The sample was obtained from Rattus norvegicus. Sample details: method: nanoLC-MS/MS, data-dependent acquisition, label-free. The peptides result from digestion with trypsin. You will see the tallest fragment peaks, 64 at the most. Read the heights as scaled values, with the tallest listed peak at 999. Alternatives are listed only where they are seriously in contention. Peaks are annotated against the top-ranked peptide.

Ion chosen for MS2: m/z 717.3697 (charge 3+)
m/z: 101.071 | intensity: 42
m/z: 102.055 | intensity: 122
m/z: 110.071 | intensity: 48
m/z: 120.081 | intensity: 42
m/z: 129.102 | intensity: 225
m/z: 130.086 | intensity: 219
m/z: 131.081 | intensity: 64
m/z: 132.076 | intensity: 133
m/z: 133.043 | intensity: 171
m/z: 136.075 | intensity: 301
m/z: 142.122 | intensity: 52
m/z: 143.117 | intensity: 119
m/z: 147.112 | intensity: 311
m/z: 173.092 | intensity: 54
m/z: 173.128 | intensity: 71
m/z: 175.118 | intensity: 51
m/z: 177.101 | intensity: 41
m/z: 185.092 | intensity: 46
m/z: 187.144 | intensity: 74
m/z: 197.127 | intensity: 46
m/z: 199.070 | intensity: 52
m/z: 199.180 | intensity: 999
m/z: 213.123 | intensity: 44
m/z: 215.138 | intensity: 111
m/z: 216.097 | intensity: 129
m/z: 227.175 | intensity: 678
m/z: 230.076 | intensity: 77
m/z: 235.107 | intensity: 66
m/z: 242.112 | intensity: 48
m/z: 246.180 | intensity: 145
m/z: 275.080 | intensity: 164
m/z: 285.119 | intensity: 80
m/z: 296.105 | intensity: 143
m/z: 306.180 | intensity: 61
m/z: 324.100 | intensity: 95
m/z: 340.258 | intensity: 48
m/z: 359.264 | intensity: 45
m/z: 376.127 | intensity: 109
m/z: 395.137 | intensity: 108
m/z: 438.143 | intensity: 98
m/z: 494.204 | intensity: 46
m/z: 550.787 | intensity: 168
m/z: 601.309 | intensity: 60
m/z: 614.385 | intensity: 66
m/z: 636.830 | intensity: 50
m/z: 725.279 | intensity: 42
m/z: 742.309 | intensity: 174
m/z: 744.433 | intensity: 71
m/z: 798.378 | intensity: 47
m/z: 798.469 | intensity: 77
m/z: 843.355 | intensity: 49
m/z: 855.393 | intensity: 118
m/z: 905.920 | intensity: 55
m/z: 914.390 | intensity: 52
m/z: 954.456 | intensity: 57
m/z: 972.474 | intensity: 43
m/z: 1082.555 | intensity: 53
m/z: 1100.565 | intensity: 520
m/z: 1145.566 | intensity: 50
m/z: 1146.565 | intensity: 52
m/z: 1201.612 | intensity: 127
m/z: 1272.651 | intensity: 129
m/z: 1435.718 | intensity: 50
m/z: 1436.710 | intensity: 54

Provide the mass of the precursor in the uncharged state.
From (m/z − 1.00728) × 3 we get 2149.087 Da.

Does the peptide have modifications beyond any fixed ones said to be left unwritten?
Yes, it bears carbamidomethylation on C6.

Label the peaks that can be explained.
147.112 is y1 +K, 246.180 is y2 +V, 359.264 is y3 +I, 744.433 is y6 +RND, 1100.565 is y10, 550.787 is y10 2+, 1201.612 is y11 +T, 601.309 is y11 2+, 1272.651 is y12 +A, 636.830 is y12 2+, 1435.718 is y13 +Y, 798.378 is y14 2+ +C[Carbamidomethyl], 855.393 is y15 2+ +N, 905.920 is y16 2+ +T, 227.175 is b2 +LL, 340.258 is b3 +L, 129.102 is y1-H2O, 130.086 is y1-NH3, 1082.555 is y10-H2O, 199.180 is a2, 173.092 is internal AT, 185.092 is internal PS, 187.144 is internal LT-CO, 197.127 is internal LT-H2O, 215.138 is internal LT, 216.097 is internal TN, 230.076 is internal ND, 235.107 is internal YA, 242.112 is internal PSG, 275.080 is internal NC[Carbamidomethyl], 296.105 is internal C[Carbamidomethyl]Y-CO, 324.100 is internal C[Carbamidomethyl]Y, 376.127 is internal TNC[Carbamidomethyl], 395.137 is internal C[Carbamidomethyl]YA, 438.143 is internal NC[Carbamidomethyl]Y, 133.043 is imm(C(cam)), 136.075 is imm(Y), 1436.710 is y13 13C

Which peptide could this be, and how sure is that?
LLLTNC[Carbamidomethyl]YATPSGDRNDIVK
Certainty: 99%

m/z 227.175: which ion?
The ion b2 gives the peak at m/z 227.175; it corresponds to the first 2 residues (LL), charge 1+.

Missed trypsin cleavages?
1, on the C-terminal side of R14.